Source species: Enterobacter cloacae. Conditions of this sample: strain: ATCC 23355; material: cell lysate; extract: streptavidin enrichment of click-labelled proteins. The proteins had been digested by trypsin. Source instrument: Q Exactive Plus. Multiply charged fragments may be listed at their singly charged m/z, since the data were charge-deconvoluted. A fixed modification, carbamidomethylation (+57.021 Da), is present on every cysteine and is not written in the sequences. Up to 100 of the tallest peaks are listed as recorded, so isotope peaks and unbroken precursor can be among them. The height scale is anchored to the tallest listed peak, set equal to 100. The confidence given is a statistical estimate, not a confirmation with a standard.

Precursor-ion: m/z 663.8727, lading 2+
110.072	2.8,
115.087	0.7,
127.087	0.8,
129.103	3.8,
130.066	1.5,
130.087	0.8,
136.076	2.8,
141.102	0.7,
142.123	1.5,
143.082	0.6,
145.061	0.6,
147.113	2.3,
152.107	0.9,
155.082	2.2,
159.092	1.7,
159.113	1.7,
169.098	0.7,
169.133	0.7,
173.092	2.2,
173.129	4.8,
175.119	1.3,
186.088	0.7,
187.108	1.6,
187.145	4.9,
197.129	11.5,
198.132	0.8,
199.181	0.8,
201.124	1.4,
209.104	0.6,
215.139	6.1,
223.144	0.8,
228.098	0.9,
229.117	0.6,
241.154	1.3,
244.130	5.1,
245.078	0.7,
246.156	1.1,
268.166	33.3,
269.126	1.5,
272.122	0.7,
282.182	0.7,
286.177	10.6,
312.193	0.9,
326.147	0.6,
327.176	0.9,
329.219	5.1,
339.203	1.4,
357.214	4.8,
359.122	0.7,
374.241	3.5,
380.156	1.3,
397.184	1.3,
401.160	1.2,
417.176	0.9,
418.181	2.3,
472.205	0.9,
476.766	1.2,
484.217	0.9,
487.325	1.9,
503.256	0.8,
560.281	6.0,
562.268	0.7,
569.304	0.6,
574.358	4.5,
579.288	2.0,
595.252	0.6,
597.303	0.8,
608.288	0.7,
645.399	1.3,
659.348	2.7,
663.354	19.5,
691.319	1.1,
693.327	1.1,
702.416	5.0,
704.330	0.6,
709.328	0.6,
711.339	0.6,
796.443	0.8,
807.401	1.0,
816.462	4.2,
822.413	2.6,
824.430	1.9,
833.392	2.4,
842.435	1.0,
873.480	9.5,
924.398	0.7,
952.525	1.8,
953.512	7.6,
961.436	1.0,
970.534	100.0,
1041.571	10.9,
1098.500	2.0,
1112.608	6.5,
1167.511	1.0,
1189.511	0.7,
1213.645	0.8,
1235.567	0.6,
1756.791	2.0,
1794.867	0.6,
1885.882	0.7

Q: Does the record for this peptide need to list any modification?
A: Nope.

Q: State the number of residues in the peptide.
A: It has 15 residues.

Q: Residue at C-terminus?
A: Lysine, symbol K.

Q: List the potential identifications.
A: LTAAPGNGASIGGLK (0.99)

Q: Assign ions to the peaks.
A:
| m/z | ion |
|---|---|
| 970.534 | y11 |
| 268.166 | b3-H2O |
| 197.129 | b2-H2O |
| 1041.571 | y12 |
| 286.177 | b3 |
| 873.480 | y10 |
| 953.512 | b11 |
| 1112.608 | y13 |
| 215.139 | b2 |
| 244.130 | int(TAA) |
| 329.219 | a4 |
| 702.416 | y8 |
| 187.145 | a2 |
| 173.129 | int(SI-CO) |
| 357.214 | b4 |
| 574.358 | y6 |
| 816.462 | y9 |
| 129.103 | y1-H2O |
| 374.241 | y4 |
| 822.413 | b10-H2O |
| 147.113 | y1 |
| 173.092 | int(TA) |
| 155.082 | int(PG) |
| 487.325 | y5 |
| 952.525 | y11-H2O |
| 269.126 | int(PGN) |
| 339.203 | b4-H2O |
| 201.124 | int(SI) |
| 397.184 | int(PGNGA) |
| 645.399 | y7 |
| 476.766 | y11-H2O^2+ |
| 484.217 | int(PGNGAS) |
| 198.132 | b2-H2O M+1 |
| 130.087 | y1-NH3 |
| 1213.645 | y14 |
| 127.087 | int(PG-CO) |
| 115.087 | int(AA-CO) |
| 141.102 | int(AP-CO) |
| 169.098 | int(AP) |
| 143.082 | int(AA) |
| 326.147 | int(PGNG) |

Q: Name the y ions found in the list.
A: y1, y4, y5, y6, y7, y8, y9, y10, y11, y12, y13 and y14.